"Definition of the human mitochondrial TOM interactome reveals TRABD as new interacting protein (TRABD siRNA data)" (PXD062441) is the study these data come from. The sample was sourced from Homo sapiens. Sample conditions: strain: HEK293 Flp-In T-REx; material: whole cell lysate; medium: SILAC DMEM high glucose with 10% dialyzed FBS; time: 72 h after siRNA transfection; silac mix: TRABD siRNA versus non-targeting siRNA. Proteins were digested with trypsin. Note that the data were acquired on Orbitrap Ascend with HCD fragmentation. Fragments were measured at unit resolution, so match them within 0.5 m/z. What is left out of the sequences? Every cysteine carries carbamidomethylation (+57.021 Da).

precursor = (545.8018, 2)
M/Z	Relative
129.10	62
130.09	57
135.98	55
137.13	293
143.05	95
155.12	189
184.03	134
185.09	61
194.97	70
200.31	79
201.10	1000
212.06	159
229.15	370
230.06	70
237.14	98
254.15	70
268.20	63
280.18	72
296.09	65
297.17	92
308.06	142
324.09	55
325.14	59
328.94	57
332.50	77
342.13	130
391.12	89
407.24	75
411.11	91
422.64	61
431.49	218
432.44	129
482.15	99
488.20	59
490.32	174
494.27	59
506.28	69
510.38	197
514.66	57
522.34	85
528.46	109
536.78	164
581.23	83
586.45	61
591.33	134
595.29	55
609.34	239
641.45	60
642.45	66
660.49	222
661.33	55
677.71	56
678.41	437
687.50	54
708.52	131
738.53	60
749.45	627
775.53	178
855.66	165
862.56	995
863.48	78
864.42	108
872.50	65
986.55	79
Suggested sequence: DLSDGIHVVK[Label:13C(6)15N(2)] [0.99]
Mods: a heavy SILAC label on K10
Calculated monoisotopic mass: 1089.5910 Da
Matched intensity: 43%
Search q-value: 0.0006
Residues whose order the peaks leave open: D1-L2
Marked peaks:
155.12 y1
254.15 y2
490.32 y4
660.49 y6
775.53 y7
862.56 y8
229.15 b2
488.20 b5
738.53 b7
137.13 y1-H2O
586.45 y5-NH3
642.45 y6-H2O
201.10 a2
536.78 precursor-H2O++
661.33 y6 M+1
863.48 y8 M+1